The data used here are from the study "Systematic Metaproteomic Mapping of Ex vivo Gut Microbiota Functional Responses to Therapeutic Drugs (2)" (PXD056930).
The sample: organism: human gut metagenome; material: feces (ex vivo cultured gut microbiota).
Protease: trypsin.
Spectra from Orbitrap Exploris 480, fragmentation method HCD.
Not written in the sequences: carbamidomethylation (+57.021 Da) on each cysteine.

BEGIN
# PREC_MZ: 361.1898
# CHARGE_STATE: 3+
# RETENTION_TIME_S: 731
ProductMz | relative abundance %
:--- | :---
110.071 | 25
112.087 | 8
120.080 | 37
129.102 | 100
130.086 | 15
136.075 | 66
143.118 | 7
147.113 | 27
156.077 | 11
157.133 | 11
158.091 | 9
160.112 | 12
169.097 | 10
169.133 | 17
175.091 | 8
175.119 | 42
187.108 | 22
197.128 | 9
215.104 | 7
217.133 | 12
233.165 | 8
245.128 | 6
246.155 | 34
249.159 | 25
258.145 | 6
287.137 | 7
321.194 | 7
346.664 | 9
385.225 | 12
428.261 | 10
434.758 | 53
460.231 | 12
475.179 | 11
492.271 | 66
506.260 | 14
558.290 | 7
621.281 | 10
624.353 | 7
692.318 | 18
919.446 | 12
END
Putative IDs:
#1 LYIADGHHR (firm, 98%)
Molecular formula: C48H72N16O13; Calculated mass: 1080.5465 Da; Precursor mass error: +1.0 ppm; Bonds covered: 4 of 8; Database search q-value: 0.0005; Measured neutral mass: 1080.548 Da; Order not shown by the fragments: L1-I3, G6-H8
Annotated peaks: immonium H = 110.071 | immonium R-NH3 = 112.087 | immonium Y = 136.075 | y1-NH3 = 158.091 | y1 = 175.119 | a2 = 249.159 | y6²⁺ = 346.664 | y4 = 506.260 | b5-H2O = 558.290 | y5 = 621.281 | y6 = 692.318